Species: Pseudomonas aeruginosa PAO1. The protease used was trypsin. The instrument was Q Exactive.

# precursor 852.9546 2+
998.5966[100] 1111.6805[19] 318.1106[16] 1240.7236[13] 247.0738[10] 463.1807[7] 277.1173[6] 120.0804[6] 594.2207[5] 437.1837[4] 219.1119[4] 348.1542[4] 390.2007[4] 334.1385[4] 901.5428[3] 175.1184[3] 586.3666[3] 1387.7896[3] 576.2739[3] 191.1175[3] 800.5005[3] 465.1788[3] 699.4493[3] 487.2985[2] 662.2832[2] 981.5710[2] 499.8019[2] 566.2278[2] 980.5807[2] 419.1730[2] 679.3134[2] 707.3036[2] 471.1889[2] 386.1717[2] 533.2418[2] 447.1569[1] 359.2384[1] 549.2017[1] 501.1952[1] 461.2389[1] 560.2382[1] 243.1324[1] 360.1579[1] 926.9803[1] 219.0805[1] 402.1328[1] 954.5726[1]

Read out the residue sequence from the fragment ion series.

The precursor at m/z 852.9546, charge 2+, has a neutral mass of 1703.895 Da.

Here is the y series, read from the C-terminus and starting from water plus a proton (19.018):
y1 175.1184: +156.1006 = R
y3 359.2384: +184.1200 = a gap consistent with A + L/I
y4 487.2985: +128.0601 = Q
y5 586.3666: +99.0681 = V
y6 699.4493: +113.0827 = L/I
y7 800.5005: +101.0512 = T
y8 901.5428: +101.0423 = T
y9 998.5966: +97.0538 = P
y10 1111.6805: +113.0839 = L/I
y11 1240.7236: +129.0431 = E
y12 1387.7896: +147.0660 = F
Step from the last y ion to MH+: 317.11 = a gap consistent with M + W

b series from the N-terminal end, starting value H+ (1.007):
b2 247.0738: +246.0665 = a gap consistent with D + M
b3 318.1106: +71.0368 = A
b4 465.1788: +147.0682 = F
b5 594.2207: +129.0419 = E
b6 707.3036: +113.0829 = L/I

Combined: [246.0665 Da]AFELPTTLVQ[184.1200 Da]R. These steps give only the mass of each gap. I and L are not distinguished.

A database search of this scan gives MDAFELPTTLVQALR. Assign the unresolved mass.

246.0665 Da is MD, whose residues add up to 246.067.
184.1200 Da is AL, whose residues add up to 184.121.
The whole peptide comes to 1703.892 Da, against 1703.895 measured.

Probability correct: 0.99
Peak labels: {"y1 +R": 175.1184, "y3 +AL": 359.2384, "y4 +Q": 487.2985, "y5 +V": 586.3666, "y6 +L": 699.4493, "y7 +T": 800.5005, "y8 +T": 901.5428, "y9 +P": 998.5966, "y9^2": 499.8019, "y10 +L": 1111.6805, "y11 +E": 1240.7236, "y12 +F": 1387.7896, "b2 +MD": 247.0738, "b3 +A": 318.1106, "b4 +F": 465.1788, "b5 +E": 594.2207, "b6 +L": 707.3036, "y9-H2O": 980.5807, "y9-NH3": 981.5710, "a2": 219.0805, "a4": 437.1837, "a5": 566.2278, "a6": 679.3134, "AF-CO internal": 191.1175, "AF internal": 219.1119, "EL internal": 243.1324, "FE internal": 277.1173, "DAF internal": 334.1385, "AFE internal": 348.1542, "FEL internal": 390.2007, "AFEL internal": 461.2389, "DAFE internal": 463.1807, "F immonium": 120.0804}